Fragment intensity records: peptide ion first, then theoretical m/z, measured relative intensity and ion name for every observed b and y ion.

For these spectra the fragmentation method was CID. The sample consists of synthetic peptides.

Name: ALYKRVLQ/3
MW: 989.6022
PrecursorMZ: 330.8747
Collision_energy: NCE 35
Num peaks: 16
147.076 1 y1+
185.128 10 b2+
238.647 1 b4++
260.160 1 y2+
322.216 1 y5++
348.192 1 b3+
366.232 1 b6++
403.748 100 y6++
422.774 6 b7++
460.290 11 y7++
515.330 1 y4+
632.388 1 b5+
643.425 1 y5+
731.456 1 b6+
806.488 1 y6+
844.540 1 b7+

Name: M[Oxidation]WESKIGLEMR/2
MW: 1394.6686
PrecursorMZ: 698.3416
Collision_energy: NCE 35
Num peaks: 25
303.157 1 y5++
306.159 53 y2+
334.122 26 b2+
396.191 1 b6++
435.202 19 y3+
463.165 30 b3+
467.263 11 y8++
481.244 1 b8++
531.784 13 y9++
548.286 9 y4+
550.197 11 b4+
605.308 100 y5+
611.286 6 b10++
624.824 7 y10++
678.292 11 b5+
718.392 68 y6+
791.376 22 b6+
846.487 19 y7+
848.397 5 b7+
933.519 64 y8+
961.481 11 b8+
1062.561 39 y9+
1090.524 22 b9+
1221.564 6 b10+
1248.641 5 y10+

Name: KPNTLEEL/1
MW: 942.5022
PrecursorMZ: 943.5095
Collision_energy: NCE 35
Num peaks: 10
340.198 5 b3+
390.187 3 y3+
441.246 6 b4+
503.271 1 y4+
554.330 28 b5+
604.319 4 y5+
683.372 51 b6+
718.362 6 y6+
812.415 100 b7+
815.415 30 y7+

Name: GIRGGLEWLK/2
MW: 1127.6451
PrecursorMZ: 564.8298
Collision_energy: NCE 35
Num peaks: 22
171.113 1 b2+
221.132 1 b5++
260.197 20 y2+
327.214 5 b3+
342.195 1 b7++
373.216 1 y6++
384.235 2 b4+
435.235 22 b8++
441.257 2 b5+
446.276 42 y3+
479.777 6 y8++
491.777 16 b9++
554.341 9 b6+
575.319 3 y4+
683.383 82 b7+
688.403 1 y5+
745.424 2 y6+
802.446 11 y7+
869.463 78 b8+
958.547 3 y8+
982.547 100 b9+
1071.631 1 y9+

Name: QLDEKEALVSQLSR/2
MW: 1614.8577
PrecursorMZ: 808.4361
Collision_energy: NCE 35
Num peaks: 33
242.150 1 b2+
262.151 3 y2+
357.177 4 b3+
375.235 9 y3+
437.261 1 y8++
464.243 1 b8++
486.219 6 b4+
503.294 7 y4+
557.293 2 b10++
565.830 7 y10++
590.326 45 y5+
614.314 7 b5+
630.351 33 y11++
677.864 6 b12++
687.865 17 y12++
689.394 32 y6+
721.380 4 b13++
743.357 15 b6+
744.407 100 y13++
802.478 16 y7+
814.394 8 b7+
873.515 29 y8+
927.478 4 b8+
1002.558 43 y9+
1026.547 16 b9+
1113.579 3 b10+
1130.653 15 y10+
1241.637 9 b11+
1259.695 13 y11+
1354.721 3 b12+
1374.722 7 y12+
1441.753 10 b13+
1487.806 1 y13+

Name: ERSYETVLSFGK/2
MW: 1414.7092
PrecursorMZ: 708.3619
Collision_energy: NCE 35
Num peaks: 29
204.134 5 y2+
286.151 3 b2+
351.203 24 y3+
373.183 1 b3+
376.221 1 y7++
433.206 2 b7++
438.235 47 y4+
440.742 1 y8++
522.274 1 y9++
533.264 8 b9++
536.246 3 b4+
551.319 30 y5+
565.790 1 y10++
606.798 1 b10++
635.309 3 b11++
643.841 100 y11++
650.387 8 y6+
665.289 19 b5+
751.435 17 y7+
766.337 14 b6+
865.405 39 b7+
880.477 6 y8+
978.489 66 b8+
1043.541 4 y9+
1065.521 35 b9+
1130.573 11 y10+
1212.589 38 b10+
1269.611 27 b11+
1286.674 1 y11+

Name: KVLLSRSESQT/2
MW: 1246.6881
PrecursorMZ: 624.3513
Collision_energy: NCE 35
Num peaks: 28
228.171 6 b2+
248.124 2 y2+
271.189 1 b5++
335.156 3 y3+
341.255 6 b3+
349.240 1 b6++
354.170 1 y6++
392.756 1 b7++
454.228 12 y8++
454.339 12 b4+
457.277 4 b8++
464.199 1 y4+
500.793 5 b9++
510.770 1 y9++
541.371 4 b5+
551.231 9 y5+
560.304 1 y10++
564.822 65 b10++
697.472 10 b6+
707.332 11 y6+
784.504 4 b7+
794.364 56 y7+
907.448 47 y8+
913.547 27 b8+
1000.579 13 b9+
1020.532 100 y9+
1119.600 47 y10+
1128.637 2 b10+

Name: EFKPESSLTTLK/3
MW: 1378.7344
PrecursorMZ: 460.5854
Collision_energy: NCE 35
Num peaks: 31
147.113 8 y1+
181.126 1 y3++
203.110 4 b3++
231.650 14 y4++
260.197 19 y2+
277.118 3 b2+
288.192 44 y5++
316.158 2 b5++
331.708 51 y6++
359.674 6 b6++
361.245 29 y3+
375.224 38 y7++
403.190 7 b7++
405.213 4 b3+
439.745 16 y8++
462.292 4 y4+
488.271 7 y9++
502.266 9 b4+
510.256 9 b9++
552.319 22 y10++
560.780 6 b10++
575.376 100 y5+
617.322 3 b11++
631.309 3 b5+
662.408 49 y6+
718.341 3 b6+
749.440 16 y7+
805.373 1 b7+
878.483 1 y8+
975.536 1 y9+
1103.631 1 y10+

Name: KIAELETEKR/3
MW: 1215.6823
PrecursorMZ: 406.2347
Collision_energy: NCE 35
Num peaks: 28
152.111 2 y2++
157.115 1 b3++
175.119 4 y1+
216.632 1 y3++
242.186 4 b2+
267.156 17 y4++
278.179 1 b5++
303.214 7 y2+
313.223 3 b3+
342.700 2 b6++
388.219 21 y6++
393.224 1 b7++
432.257 3 y3+
442.266 4 b4+
452.740 5 y7++
457.745 1 b8++
488.259 100 y8++
521.793 2 b9++
533.304 9 y4+
544.801 53 y9++
555.350 4 b5+
662.347 2 y5+
684.393 4 b6+
775.431 2 y6+
785.440 1 b7+
904.473 1 y7+
914.483 1 b8+
975.511 1 y8+

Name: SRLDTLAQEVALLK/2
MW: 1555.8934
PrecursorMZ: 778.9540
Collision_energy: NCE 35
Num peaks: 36
244.140 3 b2+
260.197 16 y2+
357.224 5 b3+
373.281 13 y3+
379.214 2 b7++
436.266 1 y8++
443.243 7 b8++
444.318 21 y4+
472.251 56 b4+
492.808 2 y9++
507.764 36 b9++
543.332 39 y10++
543.386 39 y5+
557.299 33 b10++
573.299 7 b5+
592.817 41 b11++
600.845 2 y11++
649.359 15 b12++
657.387 1 y12++
672.429 13 y6+
686.383 18 b6+
705.901 5 b13++
735.438 5 y13++
757.420 32 b7+
800.488 7 y7+
871.525 19 y8+
885.479 27 b8+
984.609 8 y9+
1014.521 71 b9+
1085.656 65 y10+
1113.590 45 b10+
1184.627 93 b11+
1200.683 6 y11+
1297.711 100 b12+
1313.767 10 y12+
1410.795 75 b13+

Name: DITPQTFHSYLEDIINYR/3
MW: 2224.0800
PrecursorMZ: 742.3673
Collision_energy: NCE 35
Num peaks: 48
229.118 3 b2+
283.158 1 y4++
330.166 8 b3+
338.182 3 y2+
339.700 1 y5++
397.214 1 y6++
427.219 1 b4+
452.225 12 y3+
461.735 1 y7++
514.246 1 b9++
518.277 2 y8++
555.277 1 b5+
565.309 32 y4+
595.777 3 b10++
599.809 1 y9++
643.325 5 y10++
652.320 4 b11++
656.325 1 b6+
678.393 6 y5+
711.854 2 y11++
716.841 10 b12++
774.354 19 b13++
785.388 2 y12++
793.420 10 y6+
803.393 1 b7+
830.896 32 b14++
835.912 3 y13++
887.438 10 b15++
899.942 1 y14++
922.463 7 y7+
940.452 2 b8+
944.460 4 b16++
948.468 100 y15++
998.992 69 y16++
1025.991 2 b17++
1027.484 1 b9+
1035.547 3 y8+
1055.534 1 y17++
1190.548 2 b10+
1198.610 1 y9+
1285.642 1 y10+
1303.632 1 b11+
1422.701 1 y11+
1432.674 1 b12+
1547.701 1 b13+
1569.770 1 y12+
1660.785 1 b14+
1670.817 1 y13+

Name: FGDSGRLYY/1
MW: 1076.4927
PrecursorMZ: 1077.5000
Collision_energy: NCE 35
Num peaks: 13
320.124 1 b3+
345.145 1 y2+
407.156 1 b4+
458.229 1 y3+
464.178 1 b5+
614.330 1 y4+
620.279 8 b6+
671.351 2 y5+
733.363 2 b7+
758.383 100 y6+
873.410 5 y7+
896.426 8 b8+
930.432 1 y8+

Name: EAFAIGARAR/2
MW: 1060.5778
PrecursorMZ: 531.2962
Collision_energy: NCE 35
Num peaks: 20
175.119 10 y1+
201.087 9 b2+
246.156 6 y2+
265.662 3 y5++
322.204 8 y6++
348.155 14 b3+
357.722 13 y7++
402.257 8 y3+
419.193 15 b4+
431.256 32 y8++
466.775 100 y9++
473.294 6 y4+
589.298 2 b6+
643.400 14 y6+
660.335 1 b7+
714.437 9 y7+
816.436 7 b8+
861.505 2 y8+
887.473 14 b9+
932.542 1 y9+